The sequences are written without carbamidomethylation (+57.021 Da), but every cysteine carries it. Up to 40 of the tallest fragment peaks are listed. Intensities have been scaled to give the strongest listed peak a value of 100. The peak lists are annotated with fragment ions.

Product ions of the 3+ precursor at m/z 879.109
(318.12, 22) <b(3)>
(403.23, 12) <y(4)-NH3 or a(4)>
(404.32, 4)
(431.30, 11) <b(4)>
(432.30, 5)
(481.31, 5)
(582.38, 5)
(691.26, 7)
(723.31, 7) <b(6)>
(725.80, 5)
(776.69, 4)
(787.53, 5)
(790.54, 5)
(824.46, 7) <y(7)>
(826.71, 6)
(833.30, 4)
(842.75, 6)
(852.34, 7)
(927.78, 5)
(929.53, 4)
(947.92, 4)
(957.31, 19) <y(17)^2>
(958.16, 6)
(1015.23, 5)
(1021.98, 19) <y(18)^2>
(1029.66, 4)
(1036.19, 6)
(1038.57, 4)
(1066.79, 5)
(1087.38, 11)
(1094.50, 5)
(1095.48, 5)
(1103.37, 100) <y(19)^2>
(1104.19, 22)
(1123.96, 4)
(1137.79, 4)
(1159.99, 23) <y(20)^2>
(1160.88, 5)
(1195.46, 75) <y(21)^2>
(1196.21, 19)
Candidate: VM[Oxidation]AIYEGFTVQNEANKYQLSVSK
Confidence: 0.90
Chemical formula: C117H183N29O38S
Calculated monoisotopic mass: 2634.3000 Da
Matched intensity: 61%
Bonds covered: 6 of 22
Measured neutral mass: 2634.305 Da

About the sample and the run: Organism(s): Ovis aries. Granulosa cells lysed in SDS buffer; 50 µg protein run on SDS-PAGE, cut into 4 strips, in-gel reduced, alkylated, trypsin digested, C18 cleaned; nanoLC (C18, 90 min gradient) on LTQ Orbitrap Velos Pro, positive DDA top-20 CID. Sample conditions: strain: Ile-de-France; material: granulosa cells from preovulatory follicles; fraction: gel band 2. The protease here was trypsin. Instrument: LTQ Orbitrap Velos. Expect fragment mass errors of up to 0.5 m/z.